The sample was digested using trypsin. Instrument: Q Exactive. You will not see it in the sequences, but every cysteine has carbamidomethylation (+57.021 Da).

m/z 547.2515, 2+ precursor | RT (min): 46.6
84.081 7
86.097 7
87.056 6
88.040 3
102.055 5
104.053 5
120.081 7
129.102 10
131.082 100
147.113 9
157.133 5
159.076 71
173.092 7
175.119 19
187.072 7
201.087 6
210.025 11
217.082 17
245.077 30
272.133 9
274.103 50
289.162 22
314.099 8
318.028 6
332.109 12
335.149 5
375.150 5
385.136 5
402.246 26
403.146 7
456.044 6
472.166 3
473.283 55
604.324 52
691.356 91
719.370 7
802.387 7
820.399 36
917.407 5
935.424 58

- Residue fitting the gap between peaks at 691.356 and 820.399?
  Difference 129.043, in line with glutamate (E) (residue mass 129.043).

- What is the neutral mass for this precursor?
  1092.488 Da, the result of (m/z minus 1.00728) times 2.

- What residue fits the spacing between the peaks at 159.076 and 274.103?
  The gap comes to 115.027. The residue that fits is aspartate (D), residue mass 115.027.

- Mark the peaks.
  - 175.119: y1
- 289.162: y2
- 402.246: y3
- 473.283: y4
- 604.324: y5
- 691.356: y6
- 820.399: y7
- 935.424: y8
- 159.076: b2
- 274.103: b3
- 403.146: b4
- 272.133: y2-NH3
- 802.387: y7-H2O
- 917.407: y8-H2O
- 385.136: b4-H2O
- 472.166: b5-H2O
- 131.082: a2
- 375.150: a4
- 187.072: int(AD)
- 217.082: int(ES)
- 245.077: int(DE)
- 314.099: int(DES-H2O)
- 332.109: int(DES)
- 86.097: imm L/I
- 87.056: imm N
- 88.040: imm D
- 102.055: imm E
- 104.053: imm M

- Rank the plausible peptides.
  SADESMAINR [confident]

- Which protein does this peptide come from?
  MBL fold metallo-hydrolase (PA3614, Q9HY12), residues 325 to 334.

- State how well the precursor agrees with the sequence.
  m/z (calc) = 547.2508; error = +1.3 ppm.